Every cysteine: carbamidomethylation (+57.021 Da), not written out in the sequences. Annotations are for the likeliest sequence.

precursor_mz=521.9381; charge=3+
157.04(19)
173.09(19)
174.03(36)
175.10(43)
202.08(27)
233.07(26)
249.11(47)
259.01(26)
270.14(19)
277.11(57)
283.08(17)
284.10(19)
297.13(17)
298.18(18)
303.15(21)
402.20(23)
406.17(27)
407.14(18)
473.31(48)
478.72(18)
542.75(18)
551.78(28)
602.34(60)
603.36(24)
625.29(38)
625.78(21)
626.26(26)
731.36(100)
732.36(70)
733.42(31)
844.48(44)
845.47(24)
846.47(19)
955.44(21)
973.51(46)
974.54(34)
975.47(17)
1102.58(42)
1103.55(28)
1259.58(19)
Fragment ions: 175.10 is y1 +R, 303.15 is y2 +K, 402.20 is y3 +V, 473.31 is y4 +A, 602.34 is y5 +E, 731.36 is y6 +E, 844.48 is y7 +I, 973.51 is y8 +E, 1102.58 is y9 +E, 551.78 is y9²⁺, 625.29 is y10²⁺ +F, 202.08 is b2 +NS, 157.04 is y1-H2O, 542.75 is y9-H2O²⁺, 297.13 is b3-H2O, 298.18 is b3-NH3, 174.03 is a2, 478.72 is y8-NH3²⁺ or y8-H2O²⁺, 603.36 is y5 M+1, 845.47 is y7 M+1, 974.54 is y8 M+1, 1103.55 is y9 M+1
Top candidate: NSIFEEIEEAVKR [near certain, 99%]
Calculated monoisotopic mass: 1562.7940 Da
Precursor mass error: -1.0 ppm
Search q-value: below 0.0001
Source protein: Chromosome segregation ATPase (Tery_4230, Q10WZ3)
Species: Trichodesmium erythraeum
Order not fixed by the main ion series: N1-S2

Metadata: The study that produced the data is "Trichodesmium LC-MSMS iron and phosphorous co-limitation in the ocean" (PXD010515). Source species: Trichodesmium erythraeum IMS101. Sample details: strain: IMS101. Peptides were produced with trypsin as the protease. Instrument used: Orbitrap Fusion. Fragment tolerance: 0.5 m/z.